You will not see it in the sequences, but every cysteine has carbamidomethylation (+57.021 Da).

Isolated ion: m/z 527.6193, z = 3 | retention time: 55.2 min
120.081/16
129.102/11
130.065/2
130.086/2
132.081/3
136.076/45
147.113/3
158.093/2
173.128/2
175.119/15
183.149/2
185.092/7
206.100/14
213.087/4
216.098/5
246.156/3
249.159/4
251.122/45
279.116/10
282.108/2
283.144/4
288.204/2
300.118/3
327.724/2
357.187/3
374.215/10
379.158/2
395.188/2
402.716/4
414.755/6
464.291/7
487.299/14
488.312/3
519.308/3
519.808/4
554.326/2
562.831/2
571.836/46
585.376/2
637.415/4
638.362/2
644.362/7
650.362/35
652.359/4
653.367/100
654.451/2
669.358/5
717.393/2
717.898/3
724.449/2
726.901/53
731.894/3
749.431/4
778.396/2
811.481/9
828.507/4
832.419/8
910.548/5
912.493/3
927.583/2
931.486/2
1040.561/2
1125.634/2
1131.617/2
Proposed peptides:
1. DPSIKQYVYLQAR, 99%
Modified residues: none | Theoretical neutral mass: 1579.8358 Da | Measured neutral mass: 1579.836 Da
Annotation:
120.081/16 (unassigned)
129.102/11 (unassigned)
130.065/2 (unassigned)
130.086/2 (unassigned)
132.081/3 (unassigned)
136.076/45 (imm. Y)
147.113/3 (unassigned)
158.093/2 (y1-NH3)
173.128/2 (unassigned)
175.119/15 (y1)
183.149/2 (unassigned)
185.092/7 (a2)
206.100/14 (unassigned)
213.087/4 (b2)
216.098/5 (unassigned)
246.156/3 (y2)
249.159/4 (unassigned)
251.122/45 (unassigned)
279.116/10 (unassigned)
282.108/2 (b3-H2O)
283.144/4 (unassigned)
288.204/2 (unassigned)
300.118/3 (b3)
327.724/2 (unassigned)
357.187/3 (y3-NH3)
374.215/10 (y3)
379.158/2 (unassigned)
395.188/2 (b4-H2O)
402.716/4 (unassigned)
414.755/6 (unassigned)
464.291/7 (unassigned)
487.299/14 (y4)
488.312/3 (unassigned)
519.308/3 (unassigned)
519.808/4 (unassigned)
554.326/2 (internal PSIKQ)
562.831/2 (unassigned)
571.836/46 (unassigned)
585.376/2 (unassigned)
637.415/4 (unassigned)
638.362/2 (unassigned)
644.362/7 (unassigned)
650.362/35 (y5)
652.359/4 (unassigned)
653.367/100 (unassigned)
654.451/2 (unassigned)
669.358/5 (b6)
717.393/2 (internal PSIKQY)
717.898/3 (unassigned)
724.449/2 (unassigned)
726.901/53 (unassigned)
731.894/3 (unassigned)
749.431/4 (y6)
778.396/2 (unassigned)
811.481/9 (unassigned)
828.507/4 (unassigned)
832.419/8 (b7)
910.548/5 (unassigned)
912.493/3 (y7)
927.583/2 (unassigned)
931.486/2 (b8)
1040.561/2 (y8)
1125.634/2 (unassigned)
1131.617/2 (unassigned)

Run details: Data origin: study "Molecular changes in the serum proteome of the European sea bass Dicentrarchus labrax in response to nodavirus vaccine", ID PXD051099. Organism: Dicentrarchus labrax. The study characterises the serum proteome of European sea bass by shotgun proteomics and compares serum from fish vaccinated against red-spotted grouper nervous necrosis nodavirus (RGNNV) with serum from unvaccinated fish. Recorded for this sample: material: blood serum. The proteins were cleaved with trypsin. Instrument | Orbitrap Exploris 480.